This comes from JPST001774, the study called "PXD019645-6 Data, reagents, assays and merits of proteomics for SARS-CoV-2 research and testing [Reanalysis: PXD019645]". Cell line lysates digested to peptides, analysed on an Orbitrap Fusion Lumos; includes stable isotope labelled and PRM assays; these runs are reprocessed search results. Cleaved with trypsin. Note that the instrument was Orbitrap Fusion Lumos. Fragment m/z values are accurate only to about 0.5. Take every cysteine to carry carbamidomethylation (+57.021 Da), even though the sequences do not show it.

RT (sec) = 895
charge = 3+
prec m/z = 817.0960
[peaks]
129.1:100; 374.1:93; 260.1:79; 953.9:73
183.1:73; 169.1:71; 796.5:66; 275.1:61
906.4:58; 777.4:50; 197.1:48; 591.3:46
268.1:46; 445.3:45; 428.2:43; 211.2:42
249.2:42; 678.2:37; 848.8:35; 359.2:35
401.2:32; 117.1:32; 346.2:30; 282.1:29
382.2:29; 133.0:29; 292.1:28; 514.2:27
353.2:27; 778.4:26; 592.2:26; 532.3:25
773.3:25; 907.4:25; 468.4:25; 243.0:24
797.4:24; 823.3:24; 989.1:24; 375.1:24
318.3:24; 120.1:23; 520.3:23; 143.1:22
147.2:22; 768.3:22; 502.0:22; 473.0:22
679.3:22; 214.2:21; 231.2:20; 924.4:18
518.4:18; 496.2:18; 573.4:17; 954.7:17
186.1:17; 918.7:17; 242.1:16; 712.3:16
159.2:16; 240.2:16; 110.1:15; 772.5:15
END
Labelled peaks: y4+ at 520.3 | y6+ at 796.5 | y7+ at 924.4 | y14++ at 848.8 | y16++ at 953.9 | y17++ at 989.1 | b2+ at 260.1 | b3+ at 374.1 | b4+ at 473.0 | y3-H2O+ at 401.2 | b2-H2O+ at 242.1 | a3+ at 346.2 | imm(W) at 159.2 | b3+ iso1 at 375.1 | y6+ iso1 at 797.4
Plausible peptides:
1. VCNVAPIAGETKVWQYITLMR - fairly confident, 90%
Formula: C110H177N29O30S2
Intensity explained: 27%
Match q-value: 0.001
Order taken from the database: V1-C2, P6-I7, A8-W14, Y16-I17, T18-R21